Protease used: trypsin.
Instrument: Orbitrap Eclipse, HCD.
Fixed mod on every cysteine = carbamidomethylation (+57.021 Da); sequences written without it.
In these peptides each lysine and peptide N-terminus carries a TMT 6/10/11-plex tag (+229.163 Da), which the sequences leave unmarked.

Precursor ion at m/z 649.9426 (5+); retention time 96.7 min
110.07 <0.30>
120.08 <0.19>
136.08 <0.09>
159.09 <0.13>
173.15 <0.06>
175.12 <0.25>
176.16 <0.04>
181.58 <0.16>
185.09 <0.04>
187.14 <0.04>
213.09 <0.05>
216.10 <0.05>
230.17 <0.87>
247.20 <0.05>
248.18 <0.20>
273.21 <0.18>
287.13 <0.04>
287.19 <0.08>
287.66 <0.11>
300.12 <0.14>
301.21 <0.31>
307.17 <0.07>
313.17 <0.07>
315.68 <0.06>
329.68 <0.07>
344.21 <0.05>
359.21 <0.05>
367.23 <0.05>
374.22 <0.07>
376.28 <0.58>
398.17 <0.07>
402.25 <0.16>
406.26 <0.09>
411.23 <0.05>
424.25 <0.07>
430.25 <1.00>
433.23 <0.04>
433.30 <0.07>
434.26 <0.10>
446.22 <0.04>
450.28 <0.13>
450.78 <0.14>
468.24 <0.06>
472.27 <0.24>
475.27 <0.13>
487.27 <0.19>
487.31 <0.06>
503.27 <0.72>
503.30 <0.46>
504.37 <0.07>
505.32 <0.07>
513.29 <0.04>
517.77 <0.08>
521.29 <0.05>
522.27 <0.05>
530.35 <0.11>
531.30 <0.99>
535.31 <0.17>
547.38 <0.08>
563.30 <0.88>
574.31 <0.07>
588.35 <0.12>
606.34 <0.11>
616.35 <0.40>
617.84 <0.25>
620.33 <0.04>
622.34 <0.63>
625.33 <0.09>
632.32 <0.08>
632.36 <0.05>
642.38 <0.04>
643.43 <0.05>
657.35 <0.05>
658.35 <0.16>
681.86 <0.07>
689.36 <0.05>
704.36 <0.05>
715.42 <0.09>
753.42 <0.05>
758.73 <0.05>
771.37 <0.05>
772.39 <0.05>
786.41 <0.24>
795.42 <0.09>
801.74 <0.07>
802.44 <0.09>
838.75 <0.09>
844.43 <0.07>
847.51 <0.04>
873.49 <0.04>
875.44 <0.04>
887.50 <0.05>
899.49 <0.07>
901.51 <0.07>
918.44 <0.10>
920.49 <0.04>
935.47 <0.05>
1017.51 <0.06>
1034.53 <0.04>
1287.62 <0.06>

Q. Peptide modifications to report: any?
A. No reportable modification.

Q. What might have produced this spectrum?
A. SGEIVQEYDRHLGAVNTIVFVDENRR
Est. probability: 0.99

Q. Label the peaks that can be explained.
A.
175.12 y1
574.31 y4
287.66 y4²⁺
935.47 y7
468.24 y7²⁺
1034.53 y8
517.77 y8²⁺
681.86 y11²⁺
795.42 y14²⁺
920.49 y16²⁺
758.73 y19³⁺
801.74 y20³⁺
844.43 y21³⁺
374.22 b2
503.27 b3
616.35 b4
715.42 b5
772.39 b11²⁺
771.37 y6-NH3
918.44 y7-NH3
1017.51 y8-NH3
475.27 a3
588.35 a4
522.27 int DRHL
110.07 Imm-H
120.08 Imm-F
136.08 Imm-Y
230.17 tag ion

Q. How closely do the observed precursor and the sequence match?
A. The error is -0.8 ppm relative to the theoretical m/z of 649.9431.

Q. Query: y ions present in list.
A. y1, y4, y7, y8, y11, y14, y16, y19, y20 and y21.

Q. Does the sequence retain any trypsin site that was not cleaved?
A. Missed cleavages: 2; C-terminal to R10 and R25.

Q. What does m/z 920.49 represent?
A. Assignment for m/z 920.49: y16²⁺, i.e. the last 16 residues (HLGAVNTIVFVDENRR), charge 2+.